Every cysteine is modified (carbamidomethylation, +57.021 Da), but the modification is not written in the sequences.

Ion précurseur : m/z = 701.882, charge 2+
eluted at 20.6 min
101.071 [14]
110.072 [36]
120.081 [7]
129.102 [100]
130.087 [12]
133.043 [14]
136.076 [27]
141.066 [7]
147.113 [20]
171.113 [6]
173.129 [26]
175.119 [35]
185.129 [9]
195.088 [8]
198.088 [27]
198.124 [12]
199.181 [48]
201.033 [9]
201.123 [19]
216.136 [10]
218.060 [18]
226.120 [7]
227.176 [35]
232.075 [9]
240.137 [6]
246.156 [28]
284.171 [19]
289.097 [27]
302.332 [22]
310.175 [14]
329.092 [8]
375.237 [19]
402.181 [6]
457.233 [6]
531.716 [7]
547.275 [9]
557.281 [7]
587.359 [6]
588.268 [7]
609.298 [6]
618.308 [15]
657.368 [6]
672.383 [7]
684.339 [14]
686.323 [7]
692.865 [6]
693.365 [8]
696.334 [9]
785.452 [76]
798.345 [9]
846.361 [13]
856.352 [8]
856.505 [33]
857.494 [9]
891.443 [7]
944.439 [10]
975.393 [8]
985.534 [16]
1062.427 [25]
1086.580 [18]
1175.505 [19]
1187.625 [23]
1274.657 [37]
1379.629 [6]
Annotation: 175.119 = y1 +R | 375.237 = y3 +VT | 785.452 = y7 | 856.505 = y8 +A | 985.534 = y9 +E | 1086.580 = y10 +T | 1187.625 = y11 +T | 1274.657 = y12 +S | 216.136 = b2 +KS | 547.275 = b5 +TTE | 618.308 = b6 +A | 198.124 = b2-18 | 692.865 = prec-18^2 | 693.365 = prec-17^2
Proposed sequence: KSTTEAPVVDVTR
Match probability: 0.99
PTMs: none
Theoretical neutral mass: 1401.7464 Da
Matched intensity: 29%
Source protein: LSU ribosomal protein L15P/L27a (QR46_3762, A0A132NQG2)
Species: Giardia duodenalis
Neutral mass: 1401.749 Da
Order not fixed by the main ion series: P7-D10, V11-T12

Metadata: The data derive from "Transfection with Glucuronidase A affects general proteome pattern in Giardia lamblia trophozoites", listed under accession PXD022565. Sample from Giardia duodenalis assemblage B. The sample: strain: WBC6; material: trophozoites; genotype: wild type (untransfected); medium: modified TYI-S-33. Digestion of the proteins employed trypsin. Run on Q Exactive HF, fragmented with HCD.